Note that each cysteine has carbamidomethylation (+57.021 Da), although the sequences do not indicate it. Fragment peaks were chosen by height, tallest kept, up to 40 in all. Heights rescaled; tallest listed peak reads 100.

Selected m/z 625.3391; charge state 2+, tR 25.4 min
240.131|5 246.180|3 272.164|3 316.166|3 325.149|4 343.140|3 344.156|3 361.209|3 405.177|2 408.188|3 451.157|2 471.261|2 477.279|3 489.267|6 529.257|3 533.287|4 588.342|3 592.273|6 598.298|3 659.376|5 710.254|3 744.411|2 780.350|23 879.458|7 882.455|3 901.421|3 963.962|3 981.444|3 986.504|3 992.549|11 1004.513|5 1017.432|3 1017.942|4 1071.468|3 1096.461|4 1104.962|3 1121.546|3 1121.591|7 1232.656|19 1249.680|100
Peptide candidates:
1. KELGYAVQDVK [90%]
Elemental formula: C56H92N14O18; Theoretical neutral mass: 1248.6714 Da; Bonds covered: 8 of 10; Order not fixed by the main ion series: G4-Y5, V10-K11
Annotated peaks:
240.131|5 [b2-H2O] 246.180|3 [y2] 272.164|3 [n/a] 316.166|3 [n/a] 325.149|4 [n/a] 343.140|3 [n/a] 344.156|3 [n/a] 361.209|3 [y3] 405.177|2 [n/a] 408.188|3 [n/a] 451.157|2 [n/a] 471.261|2 [y4-H2O] 477.279|3 [n/a] 489.267|6 [y4] 529.257|3 [n/a] 533.287|4 [n/a] 588.342|3 [y5] 592.273|6 [n/a] 598.298|3 [n/a] 659.376|5 [y6] 710.254|3 [n/a] 744.411|2 [n/a] 780.350|23 [n/a] 879.458|7 [y8] 882.455|3 [n/a] 901.421|3 [n/a] 963.962|3 [n/a] 981.444|3 [n/a] 986.504|3 [b9-H2O] 992.549|11 [y9] 1004.513|5 [b9] 1017.432|3 [n/a] 1017.942|4 [n/a] 1071.468|3 [n/a] 1096.461|4 [n/a] 1104.962|3 [n/a] 1121.546|3 [n/a] 1121.591|7 [y10] 1232.656|19 [n/a] 1249.680|100 [parent]

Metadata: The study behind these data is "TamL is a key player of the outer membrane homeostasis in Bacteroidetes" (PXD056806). The origin of the sample is Flavobacterium johnsoniae. The sample: medium: CYE medium. Enzyme used for proteolysis: trypsin. The instrument was timsTOF Pro.